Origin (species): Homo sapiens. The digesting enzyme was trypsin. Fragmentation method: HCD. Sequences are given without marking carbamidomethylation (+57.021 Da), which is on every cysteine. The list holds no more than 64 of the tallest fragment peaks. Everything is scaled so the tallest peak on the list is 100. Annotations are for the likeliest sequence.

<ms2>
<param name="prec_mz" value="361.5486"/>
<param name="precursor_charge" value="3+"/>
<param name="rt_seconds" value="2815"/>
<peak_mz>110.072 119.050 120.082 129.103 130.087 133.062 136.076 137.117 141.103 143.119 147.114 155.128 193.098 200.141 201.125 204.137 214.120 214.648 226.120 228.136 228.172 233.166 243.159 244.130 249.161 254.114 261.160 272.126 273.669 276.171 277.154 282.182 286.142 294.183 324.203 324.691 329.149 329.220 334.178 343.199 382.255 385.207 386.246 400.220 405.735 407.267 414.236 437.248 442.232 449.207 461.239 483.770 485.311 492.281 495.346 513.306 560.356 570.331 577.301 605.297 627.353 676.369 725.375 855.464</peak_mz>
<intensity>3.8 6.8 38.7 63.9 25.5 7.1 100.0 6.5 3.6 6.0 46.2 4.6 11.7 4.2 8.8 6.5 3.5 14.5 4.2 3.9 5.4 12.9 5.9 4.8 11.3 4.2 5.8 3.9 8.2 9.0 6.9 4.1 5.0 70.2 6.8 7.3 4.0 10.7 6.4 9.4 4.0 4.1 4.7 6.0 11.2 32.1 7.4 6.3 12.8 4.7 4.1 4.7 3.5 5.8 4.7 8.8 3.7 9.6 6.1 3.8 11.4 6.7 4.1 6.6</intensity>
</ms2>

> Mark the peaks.
147.114 = y1, 294.183 = y2, 407.267 = y3, 204.137 = y3^2+, 570.331 = y4, 627.353 = y5, 855.464 = y7, 492.281 = y8^2+, 228.172 = b2, 343.199 = b3, 513.306 = b5, 676.369 = b6, 129.103 = y1-H2O, 130.087 = y1-NH3, 276.171 = y2-H2O, 277.154 = y2-NH3, 483.770 = y8-NH3^2+, 485.311 = a5, 233.166 = internal IF-CO, 244.130 = internal KD, 261.160 = internal IF, 286.142 = internal DIG, 334.178 = internal IGY, 414.236 = internal KDIG, 449.207 = internal DIGY, 120.082 = Imm-F, 136.076 = Imm-Y

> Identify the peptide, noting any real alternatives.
{"VKDIGYIFK": "high"}

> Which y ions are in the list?
y1, y2, y3, y4, y5, y7 and y8.

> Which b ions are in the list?
b2, b3, b5 and b6.